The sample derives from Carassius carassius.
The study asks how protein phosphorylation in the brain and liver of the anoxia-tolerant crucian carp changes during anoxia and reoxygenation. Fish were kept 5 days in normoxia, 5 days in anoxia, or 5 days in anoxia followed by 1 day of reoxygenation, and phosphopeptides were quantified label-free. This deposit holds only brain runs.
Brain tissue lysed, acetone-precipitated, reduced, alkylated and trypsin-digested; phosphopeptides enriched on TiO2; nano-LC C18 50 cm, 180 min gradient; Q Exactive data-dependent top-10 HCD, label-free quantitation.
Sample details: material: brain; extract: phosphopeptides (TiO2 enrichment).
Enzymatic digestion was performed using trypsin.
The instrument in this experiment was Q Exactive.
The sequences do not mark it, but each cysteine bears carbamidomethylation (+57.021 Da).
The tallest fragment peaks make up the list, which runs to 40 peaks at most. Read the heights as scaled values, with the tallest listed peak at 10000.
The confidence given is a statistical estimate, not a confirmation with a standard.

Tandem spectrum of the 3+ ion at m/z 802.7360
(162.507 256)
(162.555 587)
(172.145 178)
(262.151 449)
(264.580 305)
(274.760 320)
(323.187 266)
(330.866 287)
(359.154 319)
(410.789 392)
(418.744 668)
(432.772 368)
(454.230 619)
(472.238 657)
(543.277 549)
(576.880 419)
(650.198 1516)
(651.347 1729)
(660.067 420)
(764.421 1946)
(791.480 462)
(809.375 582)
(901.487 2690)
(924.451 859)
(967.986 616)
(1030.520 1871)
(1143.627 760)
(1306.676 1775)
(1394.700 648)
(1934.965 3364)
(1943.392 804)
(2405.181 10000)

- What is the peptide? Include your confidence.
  {"N(+0.98)DKLAQDNLSYIEHIFEISR": 0.95}

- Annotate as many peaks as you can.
  262.151 y2+; 359.154 b3+; 454.230 b4-H2O+; 472.238 b4+; 543.277 b5+; 651.347 y5+; 764.421 y6+; 901.487 y7+; 967.986 y16++; 1030.520 y8+; 1143.627 y9+; 1306.676 y10+; 1934.965 y16+

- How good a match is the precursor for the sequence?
  A theoretical m/z of 802.7360 puts the error at -0.1 ppm.